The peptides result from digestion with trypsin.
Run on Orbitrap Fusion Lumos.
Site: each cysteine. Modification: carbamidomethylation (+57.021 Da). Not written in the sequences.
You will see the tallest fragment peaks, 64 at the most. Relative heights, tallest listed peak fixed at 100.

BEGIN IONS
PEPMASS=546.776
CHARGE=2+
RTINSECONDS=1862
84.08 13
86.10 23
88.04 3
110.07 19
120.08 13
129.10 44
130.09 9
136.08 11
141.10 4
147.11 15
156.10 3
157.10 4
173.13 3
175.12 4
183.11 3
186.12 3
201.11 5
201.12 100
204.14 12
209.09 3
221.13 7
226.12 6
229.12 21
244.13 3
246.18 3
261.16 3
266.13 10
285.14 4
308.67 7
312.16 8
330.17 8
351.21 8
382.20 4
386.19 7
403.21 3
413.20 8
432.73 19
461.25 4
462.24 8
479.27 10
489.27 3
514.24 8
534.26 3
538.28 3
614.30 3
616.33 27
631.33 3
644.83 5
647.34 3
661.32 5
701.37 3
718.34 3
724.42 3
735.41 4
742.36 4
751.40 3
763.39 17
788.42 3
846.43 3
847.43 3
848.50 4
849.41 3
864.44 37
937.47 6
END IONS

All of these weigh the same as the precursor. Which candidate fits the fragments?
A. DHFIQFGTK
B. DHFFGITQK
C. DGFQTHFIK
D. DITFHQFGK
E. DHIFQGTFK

DITFHQFGK, option D. Matching b and y ions: 2 for A, 2 for B, 2 for C, 15 for D and 2 for E.

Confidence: 99%
Peak labels: 201.12 is a2; 129.10 is y1-H2O; 864.44 is y7; 616.33 is y5; 86.10 is L/I immonium; 229.12 is b2; 110.07 is H immonium; 432.73 is y7^2; 763.39 is y6; 147.11 is y1; 84.08 is K-NH3 immonium; 120.08 is F immonium; 204.14 is y2; 266.13 is HQ internal; 479.27 is y4; 130.09 is y1-NH3; 462.24 is y4-NH3; 312.16 is b3-H2O; 514.24 is TFHQ internal; 413.20 is FHQ internal; 330.17 is b3; 351.21 is y3; 308.67 is y5^2; 386.19 is TFH internal; 461.25 is y4-H2O; 382.20 is y6^2; 742.36 is b6; 285.14 is FH internal; 846.43 is y7-H2O; 186.12 is y2-H2O; 489.27 is y8^2; 88.04 is a1; 614.30 is b5